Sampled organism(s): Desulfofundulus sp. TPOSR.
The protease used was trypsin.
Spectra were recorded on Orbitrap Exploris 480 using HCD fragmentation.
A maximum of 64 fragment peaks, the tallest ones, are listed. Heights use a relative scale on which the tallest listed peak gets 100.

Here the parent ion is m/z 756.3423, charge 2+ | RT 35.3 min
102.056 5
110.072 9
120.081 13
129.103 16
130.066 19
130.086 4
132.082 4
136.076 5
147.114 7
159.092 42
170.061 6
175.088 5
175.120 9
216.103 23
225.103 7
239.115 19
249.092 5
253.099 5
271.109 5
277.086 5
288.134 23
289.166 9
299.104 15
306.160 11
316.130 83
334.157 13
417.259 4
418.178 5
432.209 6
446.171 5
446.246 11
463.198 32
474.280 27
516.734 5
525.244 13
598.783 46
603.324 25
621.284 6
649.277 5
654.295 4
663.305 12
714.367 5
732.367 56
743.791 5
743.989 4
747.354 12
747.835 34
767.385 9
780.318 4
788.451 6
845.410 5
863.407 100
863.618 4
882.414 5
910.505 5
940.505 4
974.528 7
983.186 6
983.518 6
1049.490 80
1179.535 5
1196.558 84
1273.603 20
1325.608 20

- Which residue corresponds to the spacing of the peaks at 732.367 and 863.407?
  With a residue mass of 131.040, methionine (M) matches the gap of 131.040.

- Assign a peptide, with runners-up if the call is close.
  WEFWMEEGKNR [high, 99%]

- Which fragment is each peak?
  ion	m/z
imm(E)	102.056
imm(F)	120.081
imm(W)	159.092
y_1	175.120
a_2	288.134
y_2	289.166
internal-FW-CO	306.160
b_2	316.130
internal-FW	334.157
y_3	417.259
y_7^2	432.209
b_3	463.198
y_4	474.280
y_8-NH3^2	516.734
y_8^2	525.244
y_9^2	598.783
y_5	603.324
a_4	621.284
b_4	649.277
y_10-H2O^2	654.295
y_10^2	663.305
y_6	732.367
parent-NH3^2	747.835
b_5	780.318
y_7	863.407
y_8	1049.490
y_9-NH3	1179.535
y_9	1196.558
y_10	1325.608